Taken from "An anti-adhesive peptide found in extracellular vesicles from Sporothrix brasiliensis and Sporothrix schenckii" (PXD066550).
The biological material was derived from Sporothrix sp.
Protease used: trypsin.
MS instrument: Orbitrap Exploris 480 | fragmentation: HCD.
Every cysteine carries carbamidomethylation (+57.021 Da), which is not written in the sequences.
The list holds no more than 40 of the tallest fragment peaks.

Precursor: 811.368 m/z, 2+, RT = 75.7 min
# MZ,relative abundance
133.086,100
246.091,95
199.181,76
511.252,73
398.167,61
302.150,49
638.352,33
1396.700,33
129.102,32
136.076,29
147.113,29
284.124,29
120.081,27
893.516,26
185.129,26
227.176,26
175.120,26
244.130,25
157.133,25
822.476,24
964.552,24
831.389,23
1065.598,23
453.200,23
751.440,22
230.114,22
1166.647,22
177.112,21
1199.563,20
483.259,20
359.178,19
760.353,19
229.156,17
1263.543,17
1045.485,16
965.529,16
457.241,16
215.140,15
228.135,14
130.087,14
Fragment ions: 147.113 [y1], 457.241 [y3], 760.353 [y6], 831.389 [y7], 1045.485 [y9], 246.091 [b2], 359.178 [b3], 129.102 [y1-H2O], 130.087 [y1-NH3], 1199.563 [y11-CH4SO], 120.081 [Imm-F], 136.076 [Imm-Y]
Matches:
1. MNIAM[+15.9949]DVASSEFYK: 0.99
Modifications: oxidation on M5
Elemental formula: C70H108N16O24S2
Calculated mass: 1620.7164 Da
Explained intensity: 28%
Observed mass: 1620.721 Da